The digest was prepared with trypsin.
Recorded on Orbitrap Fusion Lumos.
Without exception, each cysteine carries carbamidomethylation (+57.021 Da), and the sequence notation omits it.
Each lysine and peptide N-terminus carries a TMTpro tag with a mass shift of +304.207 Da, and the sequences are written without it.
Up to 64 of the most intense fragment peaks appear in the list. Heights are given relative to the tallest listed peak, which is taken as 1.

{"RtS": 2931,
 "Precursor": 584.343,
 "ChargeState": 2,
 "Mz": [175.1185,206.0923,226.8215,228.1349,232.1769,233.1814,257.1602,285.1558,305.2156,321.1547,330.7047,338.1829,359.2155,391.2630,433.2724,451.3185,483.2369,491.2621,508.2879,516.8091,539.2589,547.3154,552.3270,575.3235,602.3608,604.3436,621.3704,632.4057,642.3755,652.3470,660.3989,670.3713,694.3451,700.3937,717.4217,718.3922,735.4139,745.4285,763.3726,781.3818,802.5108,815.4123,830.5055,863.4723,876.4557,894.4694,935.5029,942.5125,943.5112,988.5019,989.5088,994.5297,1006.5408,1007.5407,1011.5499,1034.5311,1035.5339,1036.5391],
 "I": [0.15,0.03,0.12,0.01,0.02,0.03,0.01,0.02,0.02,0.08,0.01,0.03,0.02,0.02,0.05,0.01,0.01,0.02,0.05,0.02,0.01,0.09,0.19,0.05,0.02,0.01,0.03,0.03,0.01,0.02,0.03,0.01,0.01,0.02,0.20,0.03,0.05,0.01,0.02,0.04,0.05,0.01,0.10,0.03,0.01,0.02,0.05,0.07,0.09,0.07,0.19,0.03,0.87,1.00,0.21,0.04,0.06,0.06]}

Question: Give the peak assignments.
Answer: {"175.1185": "y1", "285.1558": "int(NLG)", "305.2156": "cleaved tag", "321.1547": "y2-NH3", "338.1829": "y2", "433.2724": "b1", "491.2621": "y4-NH3", "508.2879": "y4", "547.3154": "b2", "604.3436": "y5-NH3", "621.3704": "y5", "632.4057": "a3", "660.3989": "b3", "700.3937": "b4-NH3", "717.4217": "b4", "718.3922": "y6-NH3", "735.4139": "y6", "802.5108": "a5", "830.5055": "b5"}

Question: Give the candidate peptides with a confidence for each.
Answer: QNLGIYR
ID confidence: 99%
Alternative assignments: none in contention

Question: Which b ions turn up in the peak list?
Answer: b1, b2, b3, b4 and b5.

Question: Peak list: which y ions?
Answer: y1, y2, y4, y5 and y6.